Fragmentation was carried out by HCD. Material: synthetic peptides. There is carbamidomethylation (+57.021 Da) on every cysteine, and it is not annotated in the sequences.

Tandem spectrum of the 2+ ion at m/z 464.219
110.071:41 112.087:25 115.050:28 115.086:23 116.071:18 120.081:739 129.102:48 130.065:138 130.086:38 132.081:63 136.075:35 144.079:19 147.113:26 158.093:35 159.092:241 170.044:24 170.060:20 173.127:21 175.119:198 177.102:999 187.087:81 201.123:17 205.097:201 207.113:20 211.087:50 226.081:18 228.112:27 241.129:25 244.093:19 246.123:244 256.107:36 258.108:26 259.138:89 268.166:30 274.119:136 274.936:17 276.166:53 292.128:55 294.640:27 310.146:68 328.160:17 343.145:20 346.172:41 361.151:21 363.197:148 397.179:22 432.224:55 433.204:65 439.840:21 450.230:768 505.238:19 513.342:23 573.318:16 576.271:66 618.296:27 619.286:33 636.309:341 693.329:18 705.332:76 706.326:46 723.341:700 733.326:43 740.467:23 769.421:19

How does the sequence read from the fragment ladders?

A precursor at m/z 464.219 with charge 2+ means a neutral mass of 926.423 Da.

y series, read from the C-terminus, starting from water plus a proton (19.018):
y1 175.119: +156.101 = R
y2 276.166: +101.047 = T
y3 363.197: +87.031 = S
y4 450.230: +87.033 = S
y5 636.309: +186.079 = W
y6 723.341: +87.032 = S
The last y ion falls 204.09 short of MH+, which corresponds to a gap that fits F + G (order open)

The b series goes from the N-terminus, and its starting value is a proton (1.007):
b2 205.097: +204.090 = a gap that fits F + G (order open)
b3 292.128: +87.031 = S

These steps get as far as [204.090 Da]SWSSTR, leaving the gaps open.

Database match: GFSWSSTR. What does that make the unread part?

GF accounts for the 204.090 gap (calc. 204.090).
Peptide mass: 926.425 Da (calculated).

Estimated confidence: 0.99
What each peak is: 175.119 = y1 +R, 276.166 = y2 +T, 363.197 = y3 +S, 450.230 = y4 +S, 636.309 = y5 +W, 723.341 = y6 +S, 205.097 = b2 +GF, 292.128 = b3 +S, 158.093 = y1-NH3, 259.138 = y2-NH3, 346.172 = y3-NH3, 432.224 = y4-H2O, 433.204 = y4-NH3, 618.296 = y5-H2O, 619.286 = y5-NH3, 310.146 = y5-NH3²⁺, 705.332 = y6-H2O, 187.087 = b2-H2O, 274.119 = b3-H2O, 177.102 = a2, 361.151 = int(SWS), 112.087 = imm. R-NH3, 120.081 = imm. F, 159.092 = imm. W